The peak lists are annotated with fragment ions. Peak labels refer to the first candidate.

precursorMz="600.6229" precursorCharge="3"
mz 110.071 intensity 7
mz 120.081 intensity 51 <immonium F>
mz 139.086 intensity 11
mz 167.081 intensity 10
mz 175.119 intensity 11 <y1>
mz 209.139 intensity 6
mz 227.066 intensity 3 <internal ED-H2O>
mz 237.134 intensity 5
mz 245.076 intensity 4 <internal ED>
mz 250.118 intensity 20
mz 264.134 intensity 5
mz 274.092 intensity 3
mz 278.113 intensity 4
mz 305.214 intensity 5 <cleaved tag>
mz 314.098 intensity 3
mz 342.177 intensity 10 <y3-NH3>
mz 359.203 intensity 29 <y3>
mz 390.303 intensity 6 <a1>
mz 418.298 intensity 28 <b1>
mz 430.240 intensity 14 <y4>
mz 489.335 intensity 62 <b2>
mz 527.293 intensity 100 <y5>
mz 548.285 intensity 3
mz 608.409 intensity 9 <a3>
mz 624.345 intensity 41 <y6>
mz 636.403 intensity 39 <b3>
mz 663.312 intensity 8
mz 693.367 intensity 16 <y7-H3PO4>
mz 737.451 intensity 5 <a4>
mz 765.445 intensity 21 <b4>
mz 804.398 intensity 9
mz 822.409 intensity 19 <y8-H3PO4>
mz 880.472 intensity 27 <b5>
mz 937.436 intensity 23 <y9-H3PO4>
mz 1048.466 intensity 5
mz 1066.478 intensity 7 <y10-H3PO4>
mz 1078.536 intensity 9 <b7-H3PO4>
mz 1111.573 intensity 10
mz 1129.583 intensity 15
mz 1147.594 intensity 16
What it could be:
1. [TMTpro]-LAFEDES[Phospho]PPAPSR | secure, 99%
Modifications: a TMTpro tag on the N-terminus and phosphorylation on S7 | Chemical formula: C70[13C]7H120N17[15N]2O28P | Error: +0.3 ppm | Explained intensity: 79% | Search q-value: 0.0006 | Protein match: Glutamate receptor ionotropic, NMDA 2D (Grin2d, Q62645) | Species: Rattus norvegicus

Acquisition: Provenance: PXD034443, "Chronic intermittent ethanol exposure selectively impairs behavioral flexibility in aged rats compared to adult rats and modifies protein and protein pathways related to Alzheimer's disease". The sample material stems from Rattus norvegicus. Recorded for this sample: material: hippocampus; time: young adult (8 weeks old at start); extract: phosphopeptide enrichment; tmt mix: ethanol gavage and water gavage rats; fraction: 10. Digest: trypsin. The spectra were recorded on Q Exactive HF.